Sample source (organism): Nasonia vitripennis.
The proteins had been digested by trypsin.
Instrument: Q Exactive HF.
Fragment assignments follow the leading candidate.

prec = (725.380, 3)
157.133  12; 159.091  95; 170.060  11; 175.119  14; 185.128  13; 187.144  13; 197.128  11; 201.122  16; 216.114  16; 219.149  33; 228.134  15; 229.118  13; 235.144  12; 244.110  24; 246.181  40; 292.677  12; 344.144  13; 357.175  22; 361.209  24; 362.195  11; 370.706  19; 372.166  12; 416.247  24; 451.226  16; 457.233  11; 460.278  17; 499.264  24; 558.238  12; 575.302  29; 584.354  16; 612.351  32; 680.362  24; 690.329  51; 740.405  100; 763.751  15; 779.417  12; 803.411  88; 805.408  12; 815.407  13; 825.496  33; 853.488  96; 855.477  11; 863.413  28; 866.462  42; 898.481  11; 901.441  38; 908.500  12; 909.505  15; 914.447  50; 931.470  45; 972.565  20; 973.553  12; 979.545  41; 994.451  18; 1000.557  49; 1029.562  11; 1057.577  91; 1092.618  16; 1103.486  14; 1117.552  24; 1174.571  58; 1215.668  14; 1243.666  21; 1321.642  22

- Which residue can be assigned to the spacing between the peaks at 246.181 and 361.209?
  The difference is 115.028, which corresponds to aspartate (D), residue mass 115.027.

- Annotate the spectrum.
  Imm-W = 159.091 | int LD-CO = 201.122 | int GW-CO = 216.114 | int LD = 229.118 | int GW = 244.110 | y2+ = 246.181 | int LDD = 344.144 | y3+ = 361.209 | b6-NH3++ = 362.195 | b6++ = 370.706 | int GWQ = 372.166 | y8-H2O++ = 457.233 | y4+ = 460.278 | b4+ = 499.264 | y5+ = 575.302 | a5+ = 584.354 | b5+ = 612.351 | y6+ = 690.329 | b6+ = 740.405 | y7+ = 803.411 | a7+ = 825.496 | b7+ = 853.488 | y8-NH3+ = 914.447 | y8+ = 931.470 | a8+ = 972.565 | b8+ = 1000.557 | b9+ = 1057.577 | y9+ = 1117.552 | y10+ = 1174.571 | a10+ = 1215.668 | b10+ = 1243.666 | y11+ = 1321.642

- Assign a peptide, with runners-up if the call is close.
  IRDNIQLFGWQLDDVDVK - 0.99
Likely co-fragmented peptide: AGVEILSVGSEFIK (2+), giving b3+ = 228.134 | b4+ = 357.175 | y6+ = 680.362 | y8+ = 866.462 | y9+ = 979.545